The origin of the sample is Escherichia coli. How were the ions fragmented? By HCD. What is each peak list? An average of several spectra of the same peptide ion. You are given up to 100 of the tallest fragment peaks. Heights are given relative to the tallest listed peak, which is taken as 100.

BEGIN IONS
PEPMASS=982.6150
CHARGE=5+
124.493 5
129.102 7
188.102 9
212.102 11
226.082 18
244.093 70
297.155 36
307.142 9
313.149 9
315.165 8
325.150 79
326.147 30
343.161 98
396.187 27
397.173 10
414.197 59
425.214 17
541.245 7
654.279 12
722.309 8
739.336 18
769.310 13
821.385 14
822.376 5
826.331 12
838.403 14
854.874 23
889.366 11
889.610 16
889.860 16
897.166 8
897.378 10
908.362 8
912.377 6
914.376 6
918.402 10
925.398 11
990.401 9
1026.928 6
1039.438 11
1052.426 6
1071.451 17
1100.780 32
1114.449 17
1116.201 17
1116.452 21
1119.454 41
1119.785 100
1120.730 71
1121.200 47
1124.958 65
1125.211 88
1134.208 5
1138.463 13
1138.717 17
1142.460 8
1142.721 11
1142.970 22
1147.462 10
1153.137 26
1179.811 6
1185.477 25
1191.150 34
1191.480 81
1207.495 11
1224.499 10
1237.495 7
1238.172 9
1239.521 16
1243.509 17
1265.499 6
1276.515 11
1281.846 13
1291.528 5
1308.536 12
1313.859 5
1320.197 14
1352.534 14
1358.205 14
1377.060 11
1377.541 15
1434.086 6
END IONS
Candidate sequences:
1. ENVAPNNVDNN[+0.9840]GVNTGSGGTMLHSDGSSMNNDGMTKDEEHKNTMC[+57.0215]K [55%]
2. ENVAPNNVDNNGVNTGSGGTMLHSDGSSMNN[+0.9840]DGMTKDEEHKNTMC[+57.0215]K [10%]
3. ENVAPNNVDN[+0.9840]NGVNTGSGGTMLHSDGSSMNNDGMTKDEEHKNTMC[+57.0215]K [10%]
4. ENVAPNNVDNNGVNTGSGGTMLHSDGSSMN[+0.9840]NDGMTKDEEHKNTMC[+57.0215]K [10%]
From protein: Uncharacterized protein YbgS (ybgS, P0AAV6)
Position in protein: 51-96
Ion assignments for the first candidate:
1119.785 → y31^3 M+1
343.161 → b3
1191.480 → y33^3 M+1
325.150 → b3-H2O
244.093 → b2
414.197 → b4
1119.454 → y31^3
1191.150 → y33^3
326.147 → int(PNN)
396.187 → b4-H2O
1153.137 → y32^3
854.874 → y14^2
226.082 → b2-H2O
739.336 → b7
1071.451 → y29^3
425.214 → int(PNNV)
1239.521 → b12
1377.541 → y24^2 M+1
821.385 → b8-NH3
838.403 → b8
1308.536 → y23^2
654.279 → int(PNNVDN)
1377.060 → y24^2
1207.495 → y21^2
397.173 → b4-NH3
307.142 → y2
722.309 → b7-NH3
315.165 → a3
129.102 → y1-H2O
1052.426 → y28^3
912.377 → y15^2
822.376 → b8-NH3 M+1
1291.528 → y10